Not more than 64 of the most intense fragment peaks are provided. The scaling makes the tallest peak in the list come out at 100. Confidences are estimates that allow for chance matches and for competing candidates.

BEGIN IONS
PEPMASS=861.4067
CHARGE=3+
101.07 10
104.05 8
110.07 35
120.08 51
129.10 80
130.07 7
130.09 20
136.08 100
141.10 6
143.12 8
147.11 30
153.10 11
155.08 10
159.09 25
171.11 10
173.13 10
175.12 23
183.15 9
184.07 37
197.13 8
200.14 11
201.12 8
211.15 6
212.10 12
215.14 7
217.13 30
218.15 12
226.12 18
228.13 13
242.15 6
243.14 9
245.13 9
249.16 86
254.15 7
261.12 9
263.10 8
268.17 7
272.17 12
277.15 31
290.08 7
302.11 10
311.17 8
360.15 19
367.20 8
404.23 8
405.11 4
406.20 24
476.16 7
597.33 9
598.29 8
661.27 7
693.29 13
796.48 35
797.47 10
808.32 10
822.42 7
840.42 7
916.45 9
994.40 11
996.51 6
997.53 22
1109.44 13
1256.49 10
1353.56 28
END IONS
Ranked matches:
1) LYELNKGPNSIPFDWDC(cam)EWAK [99%]
Modified residues: carbamidomethylation on C17
Formula: C119H168N28O35S
Calculated monoisotopic mass: 2581.1948 Da
Share of listed intensity explained: 67%
Backbone bonds with an ion: 11 of 20
Organism: Neurospora crassa
Observed mass: 2581.198 Da
Labelled peaks: imm. F at 120.08, y1-H2O at 129.10, y1-NH3 at 130.09, imm. Y at 136.08, y1 at 147.11, int. GP at 155.08, imm. W at 159.09, int. IP-CO at 183.15, y2-H2O at 200.14, y2-NH3 at 201.12, int. IP at 211.15, int. PN at 212.10, int. EL-CO at 215.14, int. PF-CO at 217.13, y2 at 218.15, int. LN at 228.13, int. EL at 243.14, int. PF at 245.13, a2 at 249.16, int. FD at 263.10, b2 at 277.15, int. C(cam)E at 290.08, int. DW at 302.11, int. PFD at 360.15, y3 at 404.23, int. DC(cam)E at 405.11, b3 at 406.20, int. C(cam)EW at 476.16, int. PFDWD at 661.27, y5 at 693.29, y6 at 808.32, y7 at 994.40, y8 at 1109.44, y9 at 1256.49, y10 at 1353.56

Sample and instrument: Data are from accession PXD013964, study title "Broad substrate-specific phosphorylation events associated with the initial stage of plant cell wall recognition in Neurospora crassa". Species sampled: Neurospora crassa. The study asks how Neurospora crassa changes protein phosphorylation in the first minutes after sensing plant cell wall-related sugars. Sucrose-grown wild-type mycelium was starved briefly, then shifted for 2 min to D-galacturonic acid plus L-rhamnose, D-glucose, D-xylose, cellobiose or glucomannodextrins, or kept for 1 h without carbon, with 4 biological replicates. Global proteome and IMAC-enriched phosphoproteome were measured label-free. Sample details: strain: FGSC 2489; genotype: wild type; medium: Vogel's salts, pre-grown on 2% sucrose; treatment: D-xylose; dose: 2 mM; time: 2 minute. The enzyme used for digestion was trypsin. Spectra were acquired on Q Exactive.